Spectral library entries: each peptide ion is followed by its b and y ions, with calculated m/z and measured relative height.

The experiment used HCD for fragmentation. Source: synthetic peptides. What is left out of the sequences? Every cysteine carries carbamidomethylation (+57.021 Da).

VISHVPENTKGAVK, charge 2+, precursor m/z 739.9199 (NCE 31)
1) 147.113 | 30 <y1>
2) 213.160 | 30 <b2>
3) 246.181 | 30 <y2>
4) 374.240 | 50 <y4>
5) 437.251 | 310 <b4>
6) 502.335 | 20 <y5>
7) 536.319 | 360 <b5>
8) 590.328 | 60 <y11++>
9) 617.333 | 30 <b12++>
10) 633.844 | 160 <y12++>
11) 666.867 | 30 <b13++>
12) 690.386 | 30 <y13++>
13) 717.425 | 20 <y7>
14) 846.468 | 10 <y8>
15) 943.521 | 999 <y9>
16) 1042.589 | 150 <y10>
17) 1179.648 | 30 <y11>
18) 1233.659 | 10 <b12>
19) 1266.680 | 60 <y12>

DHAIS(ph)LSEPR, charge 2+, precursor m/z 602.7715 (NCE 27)
1) 175.119 | 100 <y1>
2) 253.093 | 999 <b2>
3) 272.172 | 460 <y2>
4) 324.130 | 759 <b3>
5) 401.214 | 90 <y3>
6) 437.214 | 330 <b4>
7) 768.329 | 140 <y6>
8) 881.413 | 140 <y7>
9) 952.450 | 160 <y8>

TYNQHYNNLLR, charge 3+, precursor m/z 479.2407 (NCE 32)
1) 175.119 | 340 <y1>
2) 265.118 | 150 <b2>
3) 288.203 | 220 <y2>
4) 379.161 | 10 <b3>
5) 401.287 | 130 <y3>
6) 465.251 | 799 <y7++>
7) 507.220 | 10 <b4>
8) 515.330 | 260 <y4>
9) 529.281 | 50 <y8++>
10) 586.302 | 549 <y9++>
11) 629.373 | 539 <y5>
12) 644.279 | 10 <b5>
13) 667.834 | 320 <y10++>
14) 792.436 | 999 <y6>
15) 929.495 | 619 <y7>
16) 1057.554 | 40 <y8>

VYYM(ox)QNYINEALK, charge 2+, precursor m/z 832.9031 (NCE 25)
1) 147.113 | 100 <y1>
2) 260.197 | 90 <y2>
3) 263.139 | 270 <b2>
4) 331.234 | 110 <y3>
5) 426.202 | 130 <b3>
6) 460.277 | 70 <y4>
7) 573.238 | 120 <b4>
8) 574.320 | 250 <y5>
9) 620.306 | 210 <y10++>
10) 687.404 | 200 <y6>
11) 701.296 | 60 <b5>
12) 701.837 | 999 <y11++>
13) 783.369 | 240 <y12++>
14) 815.339 | 50 <b6>
15) 850.467 | 190 <y7>
16) 964.510 | 300 <y8>
17) 978.403 | 70 <b7>
18) 1091.487 | 50 <b8>
19) 1092.568 | 360 <y9>
20) 1239.604 | 250 <y10>
21) 1334.572 | 20 <b10>
22) 1402.667 | 170 <y11>
23) 1405.609 | 20 <b11>

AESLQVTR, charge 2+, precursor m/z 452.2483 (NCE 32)
1) 175.119 | 90 <y1>
2) 201.087 | 310 <b2>
3) 276.167 | 110 <y2>
4) 288.119 | 90 <b3>
5) 308.692 | 20 <y5++>
6) 375.235 | 230 <y3>
7) 503.294 | 430 <y4>
8) 616.378 | 190 <y5>
9) 703.410 | 999 <y6>
10) 832.452 | 50 <y7>

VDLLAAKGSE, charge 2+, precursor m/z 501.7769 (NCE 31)
1) 148.060 | 50 <y1>
2) 215.103 | 400 <b2>
3) 235.092 | 10 <y2>
4) 328.187 | 490 <b3>
5) 338.187 | 20 <y7++>
6) 394.729 | 30 <y8++>
7) 420.209 | 250 <y4>
8) 441.271 | 60 <b4>
9) 491.246 | 340 <y5>
10) 512.308 | 20 <b5>
11) 562.283 | 999 <y6>
12) 675.367 | 500 <y7>
13) 788.451 | 220 <y8>
14) 855.493 | 10 <b9>
15) 903.478 | 170 <y9>

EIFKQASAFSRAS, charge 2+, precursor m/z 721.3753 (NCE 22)
1) 243.134 | 217 <b2>
2) 333.188 | 43 <y3>
3) 390.202 | 130 <b3>
4) 420.220 | 130 <y4>
5) 518.297 | 174 <b4>
6) 526.778 | 434 <y10++>
7) 567.289 | 174 <y5>
8) 600.312 | 999 <y11++>
9) 633.336 | 261 <b11++>
10) 638.326 | 130 <y6>
11) 646.356 | 217 <b5>
12) 656.854 | 174 <y12++>
13) 668.854 | 434 <b12++>
14) 717.393 | 217 <b6>
15) 725.358 | 434 <y7>
16) 796.395 | 608 <y8>
17) 804.425 | 43 <b7>
18) 875.462 | 43 <b8>
19) 924.453 | 695 <y9>
20) 1052.548 | 130 <y10>

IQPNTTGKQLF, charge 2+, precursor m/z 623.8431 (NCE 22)
1) 166.086 | 30 <y1>
2) 242.150 | 759 <b2>
3) 279.170 | 30 <y2>
4) 420.732 | 30 <b8++>
5) 484.762 | 30 <b9++>
6) 503.272 | 999 <y9++>
7) 541.304 | 90 <b10++>
8) 567.301 | 40 <y10++>
9) 592.345 | 20 <y5>
10) 693.393 | 20 <y6>
11) 794.441 | 20 <y7>
12) 840.457 | 50 <b8>
13) 968.516 | 20 <b9>
14) 1005.536 | 639 <y9>